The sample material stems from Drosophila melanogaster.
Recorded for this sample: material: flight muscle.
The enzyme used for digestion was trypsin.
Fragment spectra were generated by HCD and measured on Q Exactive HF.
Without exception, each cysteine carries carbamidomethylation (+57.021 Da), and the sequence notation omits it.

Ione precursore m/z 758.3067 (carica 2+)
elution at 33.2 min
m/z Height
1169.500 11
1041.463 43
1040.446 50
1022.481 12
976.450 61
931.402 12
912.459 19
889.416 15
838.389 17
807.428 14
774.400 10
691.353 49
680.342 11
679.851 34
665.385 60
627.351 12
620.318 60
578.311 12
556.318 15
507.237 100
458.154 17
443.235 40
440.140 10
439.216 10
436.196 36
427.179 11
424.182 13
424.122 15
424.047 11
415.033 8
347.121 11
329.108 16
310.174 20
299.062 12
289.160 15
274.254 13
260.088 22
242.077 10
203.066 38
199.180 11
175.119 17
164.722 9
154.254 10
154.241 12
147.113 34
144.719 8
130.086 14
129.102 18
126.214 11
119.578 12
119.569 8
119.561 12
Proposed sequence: SDGSESDM(+15.99)ALAM(+15.99)NR (confidence 99%)
Mods: oxidation on M8 and oxidation on M12; Molecular formula: C56H94N18O27S2; Calculated mass: 1514.5977 Da; Share of listed intensity explained: 54%; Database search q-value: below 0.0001; Organism: Drosophila melanogaster; Residues the ladder does not order: S1-D2, S6-D7
Peak assignments: {"y1": 175.119, "b2": 203.066, "b3-H2O": 242.077, "b3": 260.088, "y2": 289.160, "b4-H2O": 329.108, "b4": 347.121, "y3": 436.196, "y4-CH4SO": 443.235, "b5-H2O": 458.154, "y4": 507.237, "y5-CH4SO": 556.318, "y5": 620.318, "y6": 691.353, "y7": 838.389, "y8-CH4SO": 889.416, "y9-CH4SO": 976.450, "y9": 1040.446, "y10": 1169.500}